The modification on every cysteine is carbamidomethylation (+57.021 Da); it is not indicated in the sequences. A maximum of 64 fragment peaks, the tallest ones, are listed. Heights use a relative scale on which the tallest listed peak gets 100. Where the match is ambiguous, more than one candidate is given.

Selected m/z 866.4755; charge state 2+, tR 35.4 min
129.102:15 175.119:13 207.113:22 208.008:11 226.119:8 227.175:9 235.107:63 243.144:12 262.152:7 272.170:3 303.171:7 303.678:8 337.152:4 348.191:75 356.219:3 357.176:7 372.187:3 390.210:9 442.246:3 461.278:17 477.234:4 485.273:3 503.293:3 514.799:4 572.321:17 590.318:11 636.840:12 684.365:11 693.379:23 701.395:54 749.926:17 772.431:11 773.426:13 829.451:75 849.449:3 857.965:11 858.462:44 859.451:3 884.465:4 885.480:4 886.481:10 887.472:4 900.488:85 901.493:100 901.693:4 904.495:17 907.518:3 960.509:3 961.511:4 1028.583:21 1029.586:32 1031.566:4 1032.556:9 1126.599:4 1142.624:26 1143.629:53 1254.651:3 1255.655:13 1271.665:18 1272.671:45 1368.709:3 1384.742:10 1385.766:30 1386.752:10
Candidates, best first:
- SFILENKAGAPTLQSR (99%)
Mass error: +2.8 ppm | Intensity explained: 53% | Backbone bonds with an ion: 13 of 15 | Measured neutral mass: 1730.936 Da | Residues the ladder does not order: S1-F2, P11-T12
Labelled peaks:
129.102 15 unknown
175.119 13 y1
207.113 22 a2
208.008 11 unknown
226.119 8 int GAP
227.175 9 int IL
235.107 63 b2
243.144 12 int NK
262.152 7 y2
272.170 3 unknown
303.171 7 unknown
303.678 8 unknown
337.152 4 unknown
348.191 75 b3
356.219 3 int ILE
357.176 7 int LEN
372.187 3 int ENK
390.210 9 y3
442.246 3 unknown
461.278 17 b4
477.234 4 unknown
485.273 3 int LENK
503.293 3 y4
514.799 4 y10^2+
572.321 17 unknown
590.318 11 b5
636.840 12 unknown
684.365 11 y6-17
693.379 23 unknown
701.395 54 y6
749.926 17 unknown
772.431 11 y7
773.426 13 unknown
829.451 75 y8
849.449 3 unknown
857.965 11 precursor-17^2+
858.462 44 unknown
859.451 3 unknown
884.465 4 unknown
885.480 4 b8-18
886.481 10 unknown
887.472 4 unknown
900.488 85 y9
901.493 100 unknown
901.693 4 unknown
904.495 17 unknown
907.518 3 unknown
960.509 3 b9
961.511 4 b9 iso1
1028.583 21 y10
1029.586 32 unknown
1031.566 4 unknown
1032.556 9 unknown
1126.599 4 unknown
1142.624 26 y11
1143.629 53 unknown
1254.651 3 y12-17
1255.655 13 unknown
1271.665 18 y12
1272.671 45 unknown
1368.709 3 unknown
1384.742 10 y13
1385.766 30 unknown
1386.752 10 unknown

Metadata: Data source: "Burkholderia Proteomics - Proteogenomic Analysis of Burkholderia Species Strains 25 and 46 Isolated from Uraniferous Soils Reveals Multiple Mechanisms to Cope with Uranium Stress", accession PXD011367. Origin (species): Burkholderia sp. H5.7(2011). The sample: strain: SRS-46; genome: SAMN08567954; material: cells; treatment: uranyl nitrate; dose: 1000 µM uranium; time: 1 day; medium: 4 M medium with 0.04% yeast extract. Proteolysis: trypsin. The instrument used was Q Exactive.